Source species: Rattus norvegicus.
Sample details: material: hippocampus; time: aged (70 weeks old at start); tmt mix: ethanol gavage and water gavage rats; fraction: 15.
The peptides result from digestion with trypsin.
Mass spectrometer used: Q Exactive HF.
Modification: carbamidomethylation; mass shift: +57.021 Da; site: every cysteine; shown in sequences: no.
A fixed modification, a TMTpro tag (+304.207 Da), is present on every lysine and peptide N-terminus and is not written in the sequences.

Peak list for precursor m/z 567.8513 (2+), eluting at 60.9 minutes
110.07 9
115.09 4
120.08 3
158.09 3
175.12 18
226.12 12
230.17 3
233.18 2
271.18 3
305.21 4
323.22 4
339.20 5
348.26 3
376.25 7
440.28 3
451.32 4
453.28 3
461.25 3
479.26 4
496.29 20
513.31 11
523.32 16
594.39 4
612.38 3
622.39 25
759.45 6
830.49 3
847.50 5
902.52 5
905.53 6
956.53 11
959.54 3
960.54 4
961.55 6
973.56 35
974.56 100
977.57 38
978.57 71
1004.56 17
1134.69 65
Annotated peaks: 1134.69 (p); 622.39 (b3); 496.29 (y4-NH3); 175.12 (y1); 523.32 (b2); 513.31 (y4); 376.25 (b1); 759.45 (y6); 339.20 (internal-PQL); 847.50 (b5); 305.21 (intact tag); 594.39 (a3); 120.08 (immonium F); 158.09 (y1-NH3); 348.26 (a1); 271.18 (y2-NH3); 612.38 (y5)
Top candidate: AFVPQLR (0.99)
Mods: only the fixed ones
Molecular formula: C47[13C]7H88N12[15N]2O12
Monoisotopic mass: 1133.6882 Da
Explained intensity: 37%
Cleavages seen: 5 of 6
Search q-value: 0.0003
From protein: SWI/SNF-related matrix-associated actin-dependent regulator of chromatin subfamily A member 4 (Smarca4, Q8K1P7)
Location: 843-849
Organism: Rattus norvegicus
Observed mass: 1133.688 Da
Residues the ladder does not order: P4-Q5